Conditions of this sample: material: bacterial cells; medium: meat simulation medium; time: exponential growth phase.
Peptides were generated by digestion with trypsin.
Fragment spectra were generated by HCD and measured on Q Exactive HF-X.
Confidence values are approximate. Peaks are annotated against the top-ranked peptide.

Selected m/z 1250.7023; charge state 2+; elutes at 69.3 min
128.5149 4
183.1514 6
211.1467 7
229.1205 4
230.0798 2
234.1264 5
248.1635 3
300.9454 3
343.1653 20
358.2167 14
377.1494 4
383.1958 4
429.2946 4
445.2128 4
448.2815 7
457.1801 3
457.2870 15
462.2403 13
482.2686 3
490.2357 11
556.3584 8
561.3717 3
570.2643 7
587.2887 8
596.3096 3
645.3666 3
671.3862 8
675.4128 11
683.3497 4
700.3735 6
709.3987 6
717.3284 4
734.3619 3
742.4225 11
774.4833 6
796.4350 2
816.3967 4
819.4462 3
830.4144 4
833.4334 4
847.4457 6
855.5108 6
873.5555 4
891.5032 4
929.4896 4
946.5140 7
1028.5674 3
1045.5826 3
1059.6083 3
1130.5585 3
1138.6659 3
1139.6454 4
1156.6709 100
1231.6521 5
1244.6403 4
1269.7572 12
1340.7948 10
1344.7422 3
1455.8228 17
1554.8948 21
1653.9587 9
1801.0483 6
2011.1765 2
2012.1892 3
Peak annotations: 1156.6709: y11, 1554.8948: y15, 343.1653: b3, 1455.8228: y14, 457.2870: int. PIFV, 358.2167: int. FPI, 462.2403: a4, 1269.7572: y12, 490.2357: b4, 675.4128: y6, 1340.7948: y13, 1653.9587: y16, 556.3584: int. PIFVV, 587.2887: b5, 671.3862: int. PIFVVD, 946.5140: b8, 448.2815: y4, 570.2643: b5-NH3, 211.1467: int. PI, 847.4457: b7, 183.1514: int. PI-CO, 700.3735: b6, 774.4833: y7, 1801.0483: y17, 1231.6521: b11, 229.1205: b2, 929.4896: b8-NH3, 377.1494: int. DNF, 1139.6454: y11-NH3, 873.5555: y8, 683.3497: b6-NH3, 830.4144: b7-NH3, 383.1958: int. PGEV, 248.1635: y2, 482.2686: int. PGEVV, 2012.1892: y19 13C, 1045.5826: b9, 1059.6083: y10, 1138.6659: y11-H2O, 561.3717: y5, 1344.7422: b12, 819.4462: a7, 1028.5674: b9-NH3, 596.3096: int. PGEVVN, 2011.1765: y19, 230.0798: int. DN
Candidate peptides:
1) IDNFPIFVVDAIPGEVVNLSITK (prob. 99%)
Theoretical neutral mass: 2499.3625 Da
Explained intensity: 84%
Backbone bonds with an ion: 18 of 22